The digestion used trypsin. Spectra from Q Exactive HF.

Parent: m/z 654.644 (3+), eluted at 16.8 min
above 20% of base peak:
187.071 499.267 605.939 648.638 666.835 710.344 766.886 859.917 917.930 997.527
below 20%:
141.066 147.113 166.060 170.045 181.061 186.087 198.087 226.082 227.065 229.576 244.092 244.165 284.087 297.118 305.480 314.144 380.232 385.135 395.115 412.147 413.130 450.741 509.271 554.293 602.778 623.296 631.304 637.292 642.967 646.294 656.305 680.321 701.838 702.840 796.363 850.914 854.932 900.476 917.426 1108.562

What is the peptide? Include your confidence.
QDGELSAEDEERRQTAK
Confidence: 0.99
Alternative assignments: none found

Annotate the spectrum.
{"y1": 147.11, "int. GE": 187.07, "b2-H2O": 226.08, "b2-NH3": 227.07, "b2": 244.09, "b3-NH3": 284.09, "y6++": 380.23, "b4-H2O": 412.15, "b4-NH3": 413.13, "y8++": 509.27, "y10++": 631.30, "precursor-H2O+++": 648.64, "y12++": 710.34, "y13++": 766.89, "y15-H2O++": 850.91, "y15++": 859.92, "y16++": 917.43, "y16++ 13C": 917.93}

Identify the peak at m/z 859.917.
The ion y15++ accounts for m/z 859.917: the last 15 residues (GELSAEDEERRQTAK), charge 2+.

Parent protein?
Eukaryotic translation initiation factor 4 gamma 2 (A0A7M7LQN9), residues 170 to 186 (shared; other genes: 1).

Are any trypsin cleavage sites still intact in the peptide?
2 (after R12 and R13).

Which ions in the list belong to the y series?
y1, y6, y8, y10, y12, y13, y15 and y16.